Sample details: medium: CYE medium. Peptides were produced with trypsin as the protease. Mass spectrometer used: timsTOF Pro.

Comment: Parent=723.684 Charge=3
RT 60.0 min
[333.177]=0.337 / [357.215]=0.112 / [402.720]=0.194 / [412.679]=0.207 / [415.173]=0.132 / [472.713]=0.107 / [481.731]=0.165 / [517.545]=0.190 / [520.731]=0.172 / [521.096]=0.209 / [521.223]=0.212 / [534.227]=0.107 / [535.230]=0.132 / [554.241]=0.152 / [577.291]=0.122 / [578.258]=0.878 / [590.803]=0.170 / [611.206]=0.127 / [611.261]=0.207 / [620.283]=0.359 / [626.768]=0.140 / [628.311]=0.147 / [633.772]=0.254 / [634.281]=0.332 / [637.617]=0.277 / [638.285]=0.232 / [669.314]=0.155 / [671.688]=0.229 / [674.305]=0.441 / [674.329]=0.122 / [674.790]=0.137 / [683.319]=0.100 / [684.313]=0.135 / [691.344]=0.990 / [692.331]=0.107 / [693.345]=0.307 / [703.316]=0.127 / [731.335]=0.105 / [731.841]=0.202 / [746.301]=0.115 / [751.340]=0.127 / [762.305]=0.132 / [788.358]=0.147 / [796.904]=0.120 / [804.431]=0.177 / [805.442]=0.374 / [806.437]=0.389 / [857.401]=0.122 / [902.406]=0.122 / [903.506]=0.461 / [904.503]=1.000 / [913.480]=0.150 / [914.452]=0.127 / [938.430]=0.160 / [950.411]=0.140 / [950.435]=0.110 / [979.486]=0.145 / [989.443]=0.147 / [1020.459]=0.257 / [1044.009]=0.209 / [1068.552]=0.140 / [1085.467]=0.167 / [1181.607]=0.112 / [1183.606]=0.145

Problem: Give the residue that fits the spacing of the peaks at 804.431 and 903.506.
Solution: The gap equals 99.075 and corresponds to valine (V), which has a residue mass of 99.068.

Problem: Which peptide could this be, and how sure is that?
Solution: MKDADINNSNYVILNMGEK
Certainty: 99%
Could also be: -

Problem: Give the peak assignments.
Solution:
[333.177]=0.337 y3+ / [357.215]=0.112 unknown / [402.720]=0.194 y7++ / [412.679]=0.207 unknown / [415.173]=0.132 unknown / [472.713]=0.107 unknown / [481.731]=0.165 unknown / [517.545]=0.190 unknown / [520.731]=0.172 unknown / [521.096]=0.209 unknown / [521.223]=0.212 unknown / [534.227]=0.107 unknown / [535.230]=0.132 unknown / [554.241]=0.152 unknown / [577.291]=0.122 unknown / [578.258]=0.878 y5+ / [590.803]=0.170 y10++ / [611.206]=0.127 unknown / [611.261]=0.207 unknown / [620.283]=0.359 unknown / [626.768]=0.140 unknown / [628.311]=0.147 unknown / [633.772]=0.254 b11++ / [634.281]=0.332 unknown / [637.617]=0.277 unknown / [638.285]=0.232 unknown / [669.314]=0.155 unknown / [671.688]=0.229 unknown / [674.305]=0.441 b12-H2O++ / [674.329]=0.122 b6+ / [674.790]=0.137 b12-NH3++ / [683.319]=0.100 b12++ / [684.313]=0.135 unknown / [691.344]=0.990 y6+ / [692.331]=0.107 unknown / [693.345]=0.307 unknown / [703.316]=0.127 unknown / [731.335]=0.105 b13-NH3++ / [731.841]=0.202 unknown / [746.301]=0.115 unknown / [751.340]=0.127 unknown / [762.305]=0.132 unknown / [788.358]=0.147 b7+ / [796.904]=0.120 unknown / [804.431]=0.177 y7+ / [805.442]=0.374 unknown / [806.437]=0.389 unknown / [857.401]=0.122 unknown / [902.406]=0.122 b8+ / [903.506]=0.461 y8+ / [904.503]=1.000 unknown / [913.480]=0.150 unknown / [914.452]=0.127 unknown / [938.430]=0.160 b17-H2O++ / [950.411]=0.140 unknown / [950.435]=0.110 unknown / [979.486]=0.145 unknown / [989.443]=0.147 b9+ / [1020.459]=0.257 unknown / [1044.009]=0.209 unknown / [1068.552]=0.140 unknown / [1085.467]=0.167 b10-H2O+ / [1181.607]=0.112 unknown / [1183.606]=0.145 unknown

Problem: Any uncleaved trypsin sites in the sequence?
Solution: The enzyme failed to cut after K2, giving a count of 1.

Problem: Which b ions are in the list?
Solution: b6, b7, b8, b9, b11 and b12.

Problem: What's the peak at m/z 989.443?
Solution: m/z 989.443 is identified as b9+, representing the first 9 residues (MKDADINNS), charge 1+.

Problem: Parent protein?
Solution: PrcB C-terminal (SAMN05444388_10249, A0A1M6XRW0), residues 67 to 85.